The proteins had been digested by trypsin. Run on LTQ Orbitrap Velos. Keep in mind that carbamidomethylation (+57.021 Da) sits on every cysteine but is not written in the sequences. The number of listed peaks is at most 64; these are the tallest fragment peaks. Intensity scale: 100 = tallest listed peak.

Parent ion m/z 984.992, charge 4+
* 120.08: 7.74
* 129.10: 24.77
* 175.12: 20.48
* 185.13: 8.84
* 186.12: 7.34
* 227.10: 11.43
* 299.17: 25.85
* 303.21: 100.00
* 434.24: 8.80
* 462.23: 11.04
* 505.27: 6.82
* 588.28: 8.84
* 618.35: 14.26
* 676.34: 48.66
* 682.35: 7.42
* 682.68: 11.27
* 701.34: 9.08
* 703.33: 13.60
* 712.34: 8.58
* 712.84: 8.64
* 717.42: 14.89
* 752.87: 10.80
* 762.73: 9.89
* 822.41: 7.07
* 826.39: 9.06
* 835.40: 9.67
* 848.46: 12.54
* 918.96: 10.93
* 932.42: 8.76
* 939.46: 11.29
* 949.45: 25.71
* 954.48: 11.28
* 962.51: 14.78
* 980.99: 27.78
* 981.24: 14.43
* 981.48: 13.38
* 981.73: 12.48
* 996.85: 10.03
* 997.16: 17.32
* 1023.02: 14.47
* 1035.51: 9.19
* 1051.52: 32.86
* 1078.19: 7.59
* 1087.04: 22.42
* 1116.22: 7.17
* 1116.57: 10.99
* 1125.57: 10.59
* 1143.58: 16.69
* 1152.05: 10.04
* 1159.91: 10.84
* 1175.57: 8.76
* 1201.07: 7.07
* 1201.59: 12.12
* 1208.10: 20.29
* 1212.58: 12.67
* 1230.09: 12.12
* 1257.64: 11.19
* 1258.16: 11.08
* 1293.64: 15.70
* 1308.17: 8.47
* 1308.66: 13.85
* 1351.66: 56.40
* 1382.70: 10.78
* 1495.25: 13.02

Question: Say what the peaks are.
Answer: {"175.12": "y1", "303.21": "y2", "505.27": "y4", "618.35": "y5", "717.42": "y6", "848.46": "y7", "962.51": "y8", "1125.57": "y9", "1351.66": "y11", "676.34": "y11++", "918.96": "y16++", "954.48": "y17++", "1023.02": "y18++", "682.35": "y18+++", "1051.52": "y19++", "701.34": "y19+++", "1087.04": "y20++", "1143.58": "y21++", "762.73": "y21+++", "1208.10": "y22++", "1257.64": "y23++", "1308.17": "y24++", "996.85": "y27+++", "185.13": "b2", "299.17": "b3", "462.23": "b4", "835.40": "b7", "949.45": "b8", "1175.57": "b10", "588.28": "b10++", "712.34": "b12++", "826.39": "b14++", "1201.07": "b22++", "1293.64": "b24++", "932.42": "b8-NH3", "703.33": "b12-H2O++", "752.87": "b13-H2O++", "434.24": "a4", "186.12": "int(GK)", "227.10": "int(PE)", "120.08": "imm(F)", "682.68": "y18+++ M+1", "712.84": "b12++ M+1"}

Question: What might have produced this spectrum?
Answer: LANYMNKNPEFTVEIAGHASNVGKPEYNMVLSDKR, almost certain